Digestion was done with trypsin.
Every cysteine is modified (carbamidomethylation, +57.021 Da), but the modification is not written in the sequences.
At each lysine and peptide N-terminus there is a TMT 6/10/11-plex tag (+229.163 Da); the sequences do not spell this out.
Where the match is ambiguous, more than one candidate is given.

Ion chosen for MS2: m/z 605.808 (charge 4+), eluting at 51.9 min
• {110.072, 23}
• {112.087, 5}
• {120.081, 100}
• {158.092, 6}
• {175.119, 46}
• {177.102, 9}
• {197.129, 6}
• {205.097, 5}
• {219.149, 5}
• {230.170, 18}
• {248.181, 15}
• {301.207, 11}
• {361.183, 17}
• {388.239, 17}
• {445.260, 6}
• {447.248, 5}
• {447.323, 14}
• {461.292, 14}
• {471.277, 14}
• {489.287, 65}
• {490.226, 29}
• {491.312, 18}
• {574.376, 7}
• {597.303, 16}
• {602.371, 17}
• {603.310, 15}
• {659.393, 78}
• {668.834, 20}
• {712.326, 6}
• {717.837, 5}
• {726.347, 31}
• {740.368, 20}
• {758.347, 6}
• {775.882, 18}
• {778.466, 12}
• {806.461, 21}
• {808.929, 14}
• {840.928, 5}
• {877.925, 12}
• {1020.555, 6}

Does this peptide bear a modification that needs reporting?
Yes. Modification entry: oxidation on M10.

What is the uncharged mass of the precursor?
The m/z less the proton mass (1.00728), all multiplied by 4, is 2419.203 Da.

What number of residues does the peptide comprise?
19 residues in total.

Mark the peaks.
y1 +R at 175.12, y3 +AD at 361.18, y4 +E at 490.23, y5 +I at 603.31, y6 +H at 740.37, y12 2+ at 758.35, b1 +A at 301.21, b2 +S at 388.24, b3 +T at 489.29, b4 +L at 602.37, b5 +G at 659.39, b6 +F at 806.46, b8 +VD at 1020.56, b13 2+ at 840.93, y1-NH3 at 158.09, y12-CH4SO 2+ at 726.35, b3-H2O at 471.28, a3 at 461.29, a4 at 574.38, a6 at 778.47, internal GF-CO at 177.10, internal GF at 205.10, H immonium at 110.07, R-NH3 immonium at 112.09, F immonium at 120.08, cleaved tag at 230.17

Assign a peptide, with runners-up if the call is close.
ASTLGFVDLM(+15.99)REDHIEADR
ID confidence: 99%

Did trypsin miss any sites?
The chain stayed uncut after R11, which makes 1.

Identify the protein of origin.
Ribulose bisphosphate carboxylase large chain (cbbL, Q31NB3), residues 337 to 355.